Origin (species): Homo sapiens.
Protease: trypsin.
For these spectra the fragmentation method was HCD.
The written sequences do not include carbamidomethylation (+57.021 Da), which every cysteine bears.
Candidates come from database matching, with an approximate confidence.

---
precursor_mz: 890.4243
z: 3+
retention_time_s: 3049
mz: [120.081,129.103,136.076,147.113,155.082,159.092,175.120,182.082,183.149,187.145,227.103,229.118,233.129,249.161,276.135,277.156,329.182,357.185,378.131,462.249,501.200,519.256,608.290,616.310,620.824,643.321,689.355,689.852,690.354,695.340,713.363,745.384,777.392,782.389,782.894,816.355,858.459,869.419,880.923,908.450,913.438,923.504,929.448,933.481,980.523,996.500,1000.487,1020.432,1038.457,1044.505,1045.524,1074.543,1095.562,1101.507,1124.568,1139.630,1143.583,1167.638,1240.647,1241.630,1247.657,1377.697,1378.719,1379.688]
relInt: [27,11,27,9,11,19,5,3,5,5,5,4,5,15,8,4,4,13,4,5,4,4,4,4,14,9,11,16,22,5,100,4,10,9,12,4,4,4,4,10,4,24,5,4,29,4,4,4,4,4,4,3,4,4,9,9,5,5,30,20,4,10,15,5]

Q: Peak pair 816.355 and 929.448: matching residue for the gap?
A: The gap amounts to 113.093; the matching residue is leucine or isoleucine (L/I) at residue mass 113.084.

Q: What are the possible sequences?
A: YLYSASMLAAENDPYGPLPPGWEK
Probability correct: 99%

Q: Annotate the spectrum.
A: y1 = 147.113 | y4 = 519.256 | y5 = 616.310 | y6 = 713.363 | y6^2 = 357.185 | y8 = 923.504 | y8^2 = 462.249 | y9 = 980.523 | y10 = 1143.583 | y11 = 1240.647 | y11^2 = 620.824 | b2 = 277.156 | b7 = 816.355 | b8 = 929.448 | b9 = 1000.487 | y1-H2O = 129.103 | a2 = 249.161 | int(GP) = 155.082 | immonium Y = 136.076 | immonium W = 159.092

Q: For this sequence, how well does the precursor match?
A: Against the calculated m/z of 890.4246, the error is -0.3 ppm.

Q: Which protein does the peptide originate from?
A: NEDD4-like E3 ubiquitin-protein ligase WWP1 (WWP1, Q9H0M0), residues 441 to 464.